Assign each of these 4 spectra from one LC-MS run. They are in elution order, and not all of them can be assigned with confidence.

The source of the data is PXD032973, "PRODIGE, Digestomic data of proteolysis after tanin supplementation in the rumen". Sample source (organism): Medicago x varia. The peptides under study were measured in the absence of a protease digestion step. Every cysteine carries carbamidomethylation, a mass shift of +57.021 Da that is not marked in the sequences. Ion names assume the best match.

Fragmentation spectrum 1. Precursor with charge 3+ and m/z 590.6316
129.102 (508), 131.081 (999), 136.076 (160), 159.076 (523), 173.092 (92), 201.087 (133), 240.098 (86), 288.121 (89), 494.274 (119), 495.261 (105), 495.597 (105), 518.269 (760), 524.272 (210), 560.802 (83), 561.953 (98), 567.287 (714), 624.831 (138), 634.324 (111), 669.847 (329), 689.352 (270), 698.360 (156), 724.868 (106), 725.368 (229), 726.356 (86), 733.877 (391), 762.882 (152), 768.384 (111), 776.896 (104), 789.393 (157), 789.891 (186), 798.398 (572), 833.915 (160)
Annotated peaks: none made
Leading candidate: no peptide assigned

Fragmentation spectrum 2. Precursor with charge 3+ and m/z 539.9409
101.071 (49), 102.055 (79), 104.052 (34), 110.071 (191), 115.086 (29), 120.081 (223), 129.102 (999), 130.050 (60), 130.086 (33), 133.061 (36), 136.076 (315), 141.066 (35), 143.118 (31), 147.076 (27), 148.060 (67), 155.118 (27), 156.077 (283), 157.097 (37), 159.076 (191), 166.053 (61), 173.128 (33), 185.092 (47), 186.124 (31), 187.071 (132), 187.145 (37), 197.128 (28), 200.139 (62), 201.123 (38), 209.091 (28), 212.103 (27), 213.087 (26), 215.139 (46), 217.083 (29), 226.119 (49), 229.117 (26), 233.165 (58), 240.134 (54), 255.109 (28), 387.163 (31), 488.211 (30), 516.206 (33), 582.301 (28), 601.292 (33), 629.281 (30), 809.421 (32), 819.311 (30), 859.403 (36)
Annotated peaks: none made
Leading candidate: none found

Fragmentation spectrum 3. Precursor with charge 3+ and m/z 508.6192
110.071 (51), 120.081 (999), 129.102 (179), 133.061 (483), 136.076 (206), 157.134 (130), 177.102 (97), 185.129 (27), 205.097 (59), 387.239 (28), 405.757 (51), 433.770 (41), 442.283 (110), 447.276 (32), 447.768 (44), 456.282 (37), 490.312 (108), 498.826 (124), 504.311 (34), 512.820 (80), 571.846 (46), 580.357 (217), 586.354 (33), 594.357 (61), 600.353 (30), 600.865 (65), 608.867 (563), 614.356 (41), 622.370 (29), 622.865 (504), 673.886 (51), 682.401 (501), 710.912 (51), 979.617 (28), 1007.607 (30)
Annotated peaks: {"y2 +GG": 133.06, "b2 +AL": 185.13, "b7²⁺": 405.76, "b8²⁺ +T": 456.28, "b9²⁺ +L": 512.82, "b10²⁺ +Y": 594.36, "b11²⁺ +G": 622.87, "b5-NH3": 580.36, "b8-H2O²⁺": 447.28, "b8-NH3²⁺": 447.77, "b9-NH3": 1007.61, "b9-NH3²⁺": 504.31, "b11-NH3²⁺": 614.36, "a2": 157.13, "GF-CO internal": 177.10, "GF internal": 205.10, "immonium F": 120.08, "immonium Y": 136.08}
Leading candidate: ALKRQGRTLYGFGG
Reliability: 99%
Explained intensity: 61%

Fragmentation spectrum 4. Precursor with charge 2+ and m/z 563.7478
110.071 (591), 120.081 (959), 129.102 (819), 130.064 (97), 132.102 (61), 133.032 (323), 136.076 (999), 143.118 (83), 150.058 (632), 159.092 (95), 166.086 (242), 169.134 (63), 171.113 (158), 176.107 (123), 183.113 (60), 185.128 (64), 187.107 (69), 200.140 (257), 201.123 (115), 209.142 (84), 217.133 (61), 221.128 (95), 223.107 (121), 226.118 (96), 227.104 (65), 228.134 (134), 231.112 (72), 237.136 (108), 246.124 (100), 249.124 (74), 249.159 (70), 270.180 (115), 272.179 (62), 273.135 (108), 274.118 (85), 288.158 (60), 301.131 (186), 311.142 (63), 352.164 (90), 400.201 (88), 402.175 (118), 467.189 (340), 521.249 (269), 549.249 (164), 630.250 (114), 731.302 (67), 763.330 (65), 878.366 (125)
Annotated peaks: none made
Leading candidate: no reliable match